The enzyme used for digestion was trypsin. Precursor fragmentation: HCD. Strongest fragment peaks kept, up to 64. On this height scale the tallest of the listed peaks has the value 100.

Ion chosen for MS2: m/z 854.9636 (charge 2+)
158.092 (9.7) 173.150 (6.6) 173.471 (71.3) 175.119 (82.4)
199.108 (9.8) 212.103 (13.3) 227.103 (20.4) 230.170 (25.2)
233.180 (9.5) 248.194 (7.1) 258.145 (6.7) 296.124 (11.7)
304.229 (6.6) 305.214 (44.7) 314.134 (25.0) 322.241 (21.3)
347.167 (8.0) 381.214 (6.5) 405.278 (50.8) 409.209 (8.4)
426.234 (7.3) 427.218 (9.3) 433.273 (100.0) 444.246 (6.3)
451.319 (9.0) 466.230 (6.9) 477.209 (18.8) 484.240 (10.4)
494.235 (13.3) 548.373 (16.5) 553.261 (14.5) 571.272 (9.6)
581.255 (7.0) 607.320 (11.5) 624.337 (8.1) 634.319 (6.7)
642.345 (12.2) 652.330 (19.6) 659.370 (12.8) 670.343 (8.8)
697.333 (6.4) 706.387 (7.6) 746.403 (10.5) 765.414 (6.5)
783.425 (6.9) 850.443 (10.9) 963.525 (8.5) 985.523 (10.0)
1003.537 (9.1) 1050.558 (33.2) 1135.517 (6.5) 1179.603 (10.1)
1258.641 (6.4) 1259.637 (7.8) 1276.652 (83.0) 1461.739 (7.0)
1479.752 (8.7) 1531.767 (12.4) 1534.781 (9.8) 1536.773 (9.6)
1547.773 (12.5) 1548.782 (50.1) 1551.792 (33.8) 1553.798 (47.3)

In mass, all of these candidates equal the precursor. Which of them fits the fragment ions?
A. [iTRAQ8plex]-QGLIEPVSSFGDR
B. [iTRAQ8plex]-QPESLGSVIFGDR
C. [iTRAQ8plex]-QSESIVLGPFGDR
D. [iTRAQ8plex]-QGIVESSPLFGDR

Which one? B, [iTRAQ8plex]-QPESLGSVIFGDR.

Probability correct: 99%
Interpreted peaks:
433.273 → b1
1276.652 → y12
175.119 → y1
405.278 → a1
305.214 → whole tag
1050.558 → y10
314.134 → internal-PES
227.103 → internal-PE
477.209 → y4-NH3
494.235 → y4
659.370 → b3
642.345 → b3-NH3
296.124 → internal-PES-H2O
607.320 → y5
850.443 → y8
746.403 → b4
484.240 → internal-PESLG
1179.603 → y11
985.523 → b7-H2O
199.108 → internal-PE-CO
158.092 → y1-NH3
571.272 → internal-PESLGS
427.218 → internal-PESL
1003.537 → b7
963.525 → y9
347.167 → y3
1259.637 → y12-NH3
706.387 → y6
258.145 → internal-SLG
1258.641 → y12-H2O